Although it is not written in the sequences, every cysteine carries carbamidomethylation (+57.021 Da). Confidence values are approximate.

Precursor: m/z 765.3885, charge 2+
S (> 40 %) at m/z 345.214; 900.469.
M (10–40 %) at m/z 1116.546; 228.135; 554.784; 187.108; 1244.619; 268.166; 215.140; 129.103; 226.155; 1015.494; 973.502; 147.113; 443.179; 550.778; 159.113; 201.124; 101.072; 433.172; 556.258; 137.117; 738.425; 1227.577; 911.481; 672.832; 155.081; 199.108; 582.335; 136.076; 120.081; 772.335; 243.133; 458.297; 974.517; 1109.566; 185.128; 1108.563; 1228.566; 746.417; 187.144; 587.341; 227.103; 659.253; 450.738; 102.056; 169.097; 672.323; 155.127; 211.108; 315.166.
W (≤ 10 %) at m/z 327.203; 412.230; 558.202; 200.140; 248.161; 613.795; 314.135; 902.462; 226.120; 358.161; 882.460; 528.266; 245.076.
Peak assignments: {"y1 +K": 147.11, "y2 +T": 248.16, "y3 +P": 345.21, "y4 +I": 458.30, "y5 +E": 587.34, "y8 +PTD": 900.47, "y8(2+)": 450.74, "y9 +D": 1015.49, "y10 +T": 1116.55, "b2 +VS": 187.11, "y1-18": 129.10, "y3-18": 327.20, "y8-18": 882.46, "y11-17": 1227.58, "y11-18(2+)": 613.80, "b2-18": 169.10, "b3-18": 268.17, "a2": 159.11, "internal PT": 199.11, "internal VQ-28": 200.14, "internal EI-28": 215.14, "internal VQ": 228.14, "internal EI": 243.13, "internal DE": 245.08, "internal TDP": 314.14, "internal SVQ": 315.17, "internal DEI": 358.16, "internal PTDE": 443.18, "internal PTDEI": 556.26, "Imm-Q": 101.07, "Imm-E": 102.06}
Proposed peptide: VSVQTDPTDEIPTK
P(correct): 99%
Competing matches: none found
Formula: C65H108N16O26 | Share of listed intensity explained: 58% | Bonds covered: 9 of 13

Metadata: Sampled organism(s): Homo sapiens. Sample details: material: cultured cells; method: SILAC triplex (light, medium, heavy), Q Exactive HCD DDA; mixed cell types: embryonic stem cells, embryonic stem cell-derived MSC, bone marrow-derived MSC; extract: cytosolic protein fraction; fraction: 1. The peptide ions were fragmented by HCD.